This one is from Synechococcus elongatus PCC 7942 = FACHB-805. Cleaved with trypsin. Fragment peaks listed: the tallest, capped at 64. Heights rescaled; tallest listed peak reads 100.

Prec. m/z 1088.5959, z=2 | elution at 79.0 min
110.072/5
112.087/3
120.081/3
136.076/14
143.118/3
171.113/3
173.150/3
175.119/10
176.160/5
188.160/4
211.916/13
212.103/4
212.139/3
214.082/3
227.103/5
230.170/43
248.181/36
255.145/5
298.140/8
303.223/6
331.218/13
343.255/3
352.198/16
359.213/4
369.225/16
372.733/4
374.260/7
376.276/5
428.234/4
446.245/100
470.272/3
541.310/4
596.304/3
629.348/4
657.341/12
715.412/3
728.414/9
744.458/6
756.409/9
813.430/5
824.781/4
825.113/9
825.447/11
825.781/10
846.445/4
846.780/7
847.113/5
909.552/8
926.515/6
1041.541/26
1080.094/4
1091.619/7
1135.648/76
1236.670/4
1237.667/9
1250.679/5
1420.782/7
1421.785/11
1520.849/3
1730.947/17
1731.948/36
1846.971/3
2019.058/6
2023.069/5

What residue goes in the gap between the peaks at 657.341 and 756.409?
A residue mass of 99.068, that of valine (V), matches the observed gap of 99.068.

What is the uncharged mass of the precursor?
Neutral mass = 2 × (m/z − 1.00728) = 2175.177 Da.

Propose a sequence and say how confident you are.
[+229.1629]-TDPNVGLDPEALALATPPR (very high)

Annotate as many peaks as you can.
112.087 is R-17 immonium, 143.118 is internal-GL-28, 171.113 is internal-GL, 175.119 is y1, 212.103 is internal-PN, 227.103 is internal-PE, 230.170 is whole tag, 255.145 is y2-17, 298.140 is internal-PEA, 303.223 is a1, 331.218 is b1, 352.198 is y3-17, 369.225 is y3, 428.234 is b2-18, 446.245 is b2, 470.272 is y4, 541.310 is y5, 596.304 is internal-PNVGLD, 629.348 is a4, 657.341 is b4, 728.414 is a5, 756.409 is b5, 813.430 is b6, 909.552 is y9, 926.515 is b7, 1041.541 is b8, 1135.648 is y11, 1250.679 is y12, 1420.782 is y14, 1421.785 is y14 iso1, 1730.947 is y17

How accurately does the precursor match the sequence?
Referenced to the computed m/z of 1088.5942, the error is +1.6 ppm.

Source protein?
Photosystem II extrinsic protein V (psbV, Q31LM9), residues 78 to 96.

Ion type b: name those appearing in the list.
b1, b2, b4, b5, b6, b7 and b8.